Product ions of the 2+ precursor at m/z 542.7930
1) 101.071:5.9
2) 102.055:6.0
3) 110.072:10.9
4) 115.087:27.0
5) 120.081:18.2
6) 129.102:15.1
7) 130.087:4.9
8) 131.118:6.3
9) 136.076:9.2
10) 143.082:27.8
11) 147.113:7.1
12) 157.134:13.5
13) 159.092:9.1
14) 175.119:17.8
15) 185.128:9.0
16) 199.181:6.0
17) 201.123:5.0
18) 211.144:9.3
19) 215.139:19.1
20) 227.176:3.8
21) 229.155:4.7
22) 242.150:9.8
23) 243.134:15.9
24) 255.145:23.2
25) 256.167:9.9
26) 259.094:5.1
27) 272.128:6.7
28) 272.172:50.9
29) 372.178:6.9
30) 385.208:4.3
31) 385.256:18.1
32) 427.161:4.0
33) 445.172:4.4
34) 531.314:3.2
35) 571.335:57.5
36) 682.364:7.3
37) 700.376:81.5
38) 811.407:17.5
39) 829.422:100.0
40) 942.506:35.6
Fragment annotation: y1 +R (175.12); y2 +P (272.17); y3 +L (385.26); y4 +W (571.34); y5 +E (700.38); y6 +E (829.42); y7 +L (942.51); b2 +AA (143.08); b3 +L (256.17); b4 +E (385.21); y2-17 (255.15); y5-18 (682.36); y6-18 (811.41); a2 (115.09); int. AL-28 (157.13); int. AL (185.13); int. LP (211.14); int. LE-28 (215.14); int. LE (243.13); int. EE (259.09); int. LEE (372.18); int. EEW-18 (427.16); int. EEW (445.17); Imm-E (102.06); Imm-W (159.09)
Likeliest peptide: AALEEWLPR (confident, 99%)
Modified residues: none | Monoisotopic mass: 1083.5713 Da | Precursor error: +0.1 ppm | Explained intensity: 83% | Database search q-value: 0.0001 | Observed mass: 1083.571 Da

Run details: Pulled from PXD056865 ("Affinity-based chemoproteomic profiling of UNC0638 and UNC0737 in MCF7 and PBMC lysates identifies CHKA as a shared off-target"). Species sampled: Homo sapiens. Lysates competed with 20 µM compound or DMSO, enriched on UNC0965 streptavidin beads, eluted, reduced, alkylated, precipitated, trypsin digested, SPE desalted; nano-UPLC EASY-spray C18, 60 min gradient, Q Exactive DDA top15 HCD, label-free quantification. Conditions of this sample: strain: MCF7; material: whole cell lysate; extract: affinity pull-down on immobilised UNC0965 (biotinylated UNC0638). The sample was digested using trypsin. The instrument used was Q Exactive. Fragments with a clear isotope pattern were recalculated as singly charged ions.